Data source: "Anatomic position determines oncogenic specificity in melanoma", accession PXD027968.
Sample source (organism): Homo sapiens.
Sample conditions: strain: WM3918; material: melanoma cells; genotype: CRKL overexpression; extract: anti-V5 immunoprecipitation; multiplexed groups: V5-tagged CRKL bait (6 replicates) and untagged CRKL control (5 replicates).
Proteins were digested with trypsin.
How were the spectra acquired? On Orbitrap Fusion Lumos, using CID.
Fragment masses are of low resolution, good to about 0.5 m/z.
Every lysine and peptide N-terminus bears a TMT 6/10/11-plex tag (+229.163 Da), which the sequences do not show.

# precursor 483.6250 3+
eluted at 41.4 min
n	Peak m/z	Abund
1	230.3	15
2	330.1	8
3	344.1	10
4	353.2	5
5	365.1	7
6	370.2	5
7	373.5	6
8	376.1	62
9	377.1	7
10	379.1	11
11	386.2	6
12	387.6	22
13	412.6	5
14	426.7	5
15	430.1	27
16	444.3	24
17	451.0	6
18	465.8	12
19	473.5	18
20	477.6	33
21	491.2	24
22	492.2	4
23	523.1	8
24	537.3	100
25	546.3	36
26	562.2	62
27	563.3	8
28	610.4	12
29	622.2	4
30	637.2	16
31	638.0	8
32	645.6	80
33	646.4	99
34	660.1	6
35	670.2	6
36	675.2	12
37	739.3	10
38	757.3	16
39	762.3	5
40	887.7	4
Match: RPGFSIADK, 99%
Modifications: only the fixed ones
Elemental formula: C60[13C]8H111N15[15N]2O17
Calculated monoisotopic mass: 1447.8553 Da
Precursor mass error: -1.5 ppm
Explained intensity: 51%
Backbone bonds with an ion: 6 of 8
From protein: Large ribosomal subunit protein uL5 (RPL11, P62913)
Observed mass: 1447.853 Da
Specificity: one end was not made by the enzyme
Residues the ladder does not order: P2-F4
Assignments: 344.1 [b4 2+] | 376.1 [y1] | 377.1 [y1 13C] | 379.1 [b5-NH3 2+ or b5-H2O 2+] | 386.2 [b1] | 387.6 [b5 2+] | 444.3 [b6 2+] | 477.6 [precursor-H2O 3+] | 491.2 [y2] | 492.2 [y2 13C] | 537.3 [b8 2+] | 562.2 [y3] | 563.3 [y3 13C] | 670.2 [b4-NH3] | 675.2 [y4] | 757.3 [b5-NH3] | 762.3 [y5]